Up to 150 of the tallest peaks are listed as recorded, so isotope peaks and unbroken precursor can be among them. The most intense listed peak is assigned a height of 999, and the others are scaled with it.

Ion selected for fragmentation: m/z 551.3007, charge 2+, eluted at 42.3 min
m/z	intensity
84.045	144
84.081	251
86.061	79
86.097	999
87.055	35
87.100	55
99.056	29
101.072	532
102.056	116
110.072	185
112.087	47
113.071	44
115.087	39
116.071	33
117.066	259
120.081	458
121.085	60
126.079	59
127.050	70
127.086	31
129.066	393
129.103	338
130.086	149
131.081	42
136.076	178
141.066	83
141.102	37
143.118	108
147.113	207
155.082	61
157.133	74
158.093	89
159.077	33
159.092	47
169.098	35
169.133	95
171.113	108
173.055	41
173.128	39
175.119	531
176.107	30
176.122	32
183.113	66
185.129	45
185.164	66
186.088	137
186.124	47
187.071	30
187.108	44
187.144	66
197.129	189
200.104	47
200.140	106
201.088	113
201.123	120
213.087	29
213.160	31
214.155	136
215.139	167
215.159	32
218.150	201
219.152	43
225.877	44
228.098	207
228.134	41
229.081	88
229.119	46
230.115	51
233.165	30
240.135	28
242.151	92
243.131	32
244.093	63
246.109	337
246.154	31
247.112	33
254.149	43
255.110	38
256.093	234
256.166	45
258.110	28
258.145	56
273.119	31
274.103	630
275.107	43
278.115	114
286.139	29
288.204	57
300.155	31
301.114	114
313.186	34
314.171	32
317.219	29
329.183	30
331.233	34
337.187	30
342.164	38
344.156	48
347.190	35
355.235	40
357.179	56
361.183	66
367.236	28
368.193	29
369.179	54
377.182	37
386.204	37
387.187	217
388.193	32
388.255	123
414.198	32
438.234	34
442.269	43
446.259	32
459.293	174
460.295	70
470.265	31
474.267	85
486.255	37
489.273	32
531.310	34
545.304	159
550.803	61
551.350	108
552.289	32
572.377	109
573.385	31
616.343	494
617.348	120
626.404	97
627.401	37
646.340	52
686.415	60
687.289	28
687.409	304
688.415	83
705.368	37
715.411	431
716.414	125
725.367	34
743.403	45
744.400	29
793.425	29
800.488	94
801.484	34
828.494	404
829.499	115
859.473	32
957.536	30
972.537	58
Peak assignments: y1 +R at 175.119 | y3 +AD at 361.183 | y4 +L at 474.267 | y5 +A at 545.304 | y6 +A at 616.343 | y7 +V at 715.411 | y8 +L at 828.494 | y9 +E at 957.536 | b2 +(cam)-SE at 274.103 | b3 +L at 387.187 | b4 +V at 486.255 | y1-NH3 at 158.093 | y2-NH3 at 273.119 | y3-NH3 at 344.156 | y9-H2O²⁺ at 470.265 | b2-H2O at 256.093 | b3-H2O at 369.179 | a1 at 117.066 | a2 at 246.109 | int. VAA at 242.151 | int. AAL at 256.166 | int. LAD at 300.155 | int. LVAA at 355.235 | immonium E-H2O at 84.045 | immonium L/I at 86.097 | immonium E at 102.056 | immonium R-NH3 at 112.087 | immonium L/I M+1 at 87.100 | y1 M+1 at 176.122 | a2 M+1 at 247.112 | b2 M+1 at 275.107 | b3 M+1 at 388.193 | y6 M+1 at 617.348 | y7 M+1 at 716.414 | y8 M+1 at 829.499
Ranked matches:
#1 (cam)-SELVAALADR, probability 0.50
#2 SE(cam)LVAALADR, probability 0.15
The fragments leave the site open.
Neutral mass: 1100.587 Da

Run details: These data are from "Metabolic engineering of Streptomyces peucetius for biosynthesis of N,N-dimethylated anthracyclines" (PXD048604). Source organism: Streptomyces peucetius subsp. caesius. The digesting enzyme was trypsin. Acquisition details: instrument Q Exactive HF, fragmentation HCD.